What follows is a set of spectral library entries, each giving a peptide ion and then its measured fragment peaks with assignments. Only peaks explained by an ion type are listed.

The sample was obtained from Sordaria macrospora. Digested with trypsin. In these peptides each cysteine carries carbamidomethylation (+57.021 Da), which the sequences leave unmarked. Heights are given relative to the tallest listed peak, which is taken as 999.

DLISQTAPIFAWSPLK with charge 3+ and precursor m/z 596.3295
147.113 118 y(1)
159.092 83 immonium W
183.148 373 internal PI-CO
201.123 999 a(2)
211.144 263 internal PI
216.098 194 internal SQ
229.118 468 b(2)
258.122 43 internal AW
299.134 215 internal SQT-H2O
317.146 43 internal SQT
342.200 67 b(3)
357.249 464 y(3)
444.280 468 y(4)
630.359 393 y(5)
701.395 463 y(6)
848.472 627 y(7)
1058.601 556 y(9)
Conf.: secure

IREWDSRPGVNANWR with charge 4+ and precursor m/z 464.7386
158.093 61 y(1)-NH3
175.119 206 y(1)
253.166 126 b(2)-NH3
270.193 52 b(2)
344.171 78 y(2)-NH3
361.199 428 y(2)
398.214 135 internal SRPG
399.237 81 b(3)
458.215 131 y(3)-NH3
472.238 118 b(7)²⁺
475.240 515 y(3)
486.210 57 internal NANW
529.253 56 y(4)-NH3
535.283 94 y(9)²⁺
546.278 277 y(4)
570.286 147 y(10)-NH3²⁺
578.801 112 y(10)²⁺
636.315 62 y(11)²⁺
643.295 68 y(5)-NH3
660.321 125 y(5)
691.348 56 b(12)²⁺
700.341 705 b(5)
926.442 64 b(7)-NH3
928.473 67 parent²⁺
1079.534 140 b(9)-H2O
1097.552 999 b(9)
1168.621 837 a(10)
1196.617 441 b(10)
1282.662 172 a(11)
1310.660 787 b(11)
1742.847 68 y(14)
Conf.: secure

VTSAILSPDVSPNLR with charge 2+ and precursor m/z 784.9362
158.093 28 y(1)-NH3
173.129 33 a(2)
175.118 36 y(1)
183.113 23 b(2)-H2O
201.124 79 b(2)
242.114 42 internal TSA-H2O
254.150 30 internal SAI-H2O
260.124 47 internal TSA
270.145 89 b(3)-H2O
272.161 63 internal SAI
288.156 23 b(3)
331.198 29 a(4)
341.182 189 b(4)-H2O
359.193 137 b(4)
373.208 125 internal TSAI
385.243 30 internal SAIL
444.282 60 a(5)
454.266 83 b(5)-H2O
472.276 111 b(5)
482.273 33 y(4)-NH3
499.298 67 y(4)
567.347 23 b(6)-H2O
585.362 18 b(6)
586.330 86 y(5)
654.385 14 b(7)-H2O
672.390 14 b(7)
685.400 285 y(6)
800.421 55 y(7)
880.457 17 y(8)-NH3
897.479 999 y(8)
984.513 958 y(9)
1079.572 37 y(10)-H2O
1097.590 844 y(10)
1210.677 162 y(11)
1281.695 44 y(12)
1368.734 67 y(13)
Conf.: secure

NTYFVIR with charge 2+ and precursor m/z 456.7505
72.081 28 immonium V
74.061 159 immonium T
86.097 81 immonium L/I
87.056 189 a(1)
120.081 86 immonium F
136.076 396 immonium Y
175.119 297 y(1)
188.103 440 a(2)
198.088 107 b(2)-H2O
199.071 50 b(2)-NH3
213.161 16 internal VI
216.098 236 b(2)
219.149 16 internal FV-CO
247.143 26 internal FV
271.175 108 y(2)-NH3
283.144 50 internal YF-CO
288.204 177 y(2)
311.138 75 internal YF
361.151 60 b(3)-H2O
362.134 28 b(3)-NH3
370.244 45 y(3)-NH3
379.160 50 b(3)
387.271 384 y(3)
410.208 53 internal YFV
517.314 23 y(4)-NH3
534.339 999 y(4)
697.403 780 y(5)
798.454 32 y(6)
Conf.: secure